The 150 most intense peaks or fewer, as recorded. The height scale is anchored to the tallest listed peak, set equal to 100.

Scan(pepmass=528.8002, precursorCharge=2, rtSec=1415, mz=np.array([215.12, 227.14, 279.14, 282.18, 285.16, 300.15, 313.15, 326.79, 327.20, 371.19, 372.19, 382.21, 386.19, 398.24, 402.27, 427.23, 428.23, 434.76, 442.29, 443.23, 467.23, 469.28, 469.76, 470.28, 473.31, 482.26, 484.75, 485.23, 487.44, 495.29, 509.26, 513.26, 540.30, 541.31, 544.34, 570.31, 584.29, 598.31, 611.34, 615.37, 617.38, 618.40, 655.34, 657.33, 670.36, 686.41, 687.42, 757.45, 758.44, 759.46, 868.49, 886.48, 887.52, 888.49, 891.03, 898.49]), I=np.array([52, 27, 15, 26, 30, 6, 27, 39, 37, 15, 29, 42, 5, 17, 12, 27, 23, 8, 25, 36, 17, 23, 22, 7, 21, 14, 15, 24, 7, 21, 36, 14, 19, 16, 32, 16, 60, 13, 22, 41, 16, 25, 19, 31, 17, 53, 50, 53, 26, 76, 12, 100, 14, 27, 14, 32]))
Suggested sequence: (+57.02)-LEAAAAALAAK
How sure: moderate, 70%
Precursor neutral mass: 1055.586 Da
Fragment matches: 300.15: b2, 371.19: b3, 402.27: y4, 473.31: y5, 513.26: b5, 544.34: y6, 584.29: b6, 615.37: y7, 655.34: b7, 686.41: y8, 757.45: y9, 868.49: y10-H2O, 886.48: y10

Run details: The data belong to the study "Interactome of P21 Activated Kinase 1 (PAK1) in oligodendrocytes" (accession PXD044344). Sample: Rattus norvegicus. RIPA lysates of primary rat oligodendrocytes (4 days in vitro); anti-PAK1 immunoprecipitation on protein A/G magnetic beads; short SDS-PAGE, in-gel trypsin digestion, C18 StageTips; nanoElute C18 (Aurora 25 cm) on timsTOF Pro, DDA-PASEF. Recorded for this sample: material: primary oligodendrocyte culture cells; treatment: anti-PAK1 immunoprecipitation; time: 4 days in vitro; extract: PAK1 immunoprecipitate, in-gel trypsin digest. Proteins were proteolysed with trypsin. Instrument of acquisition: timsTOF Pro.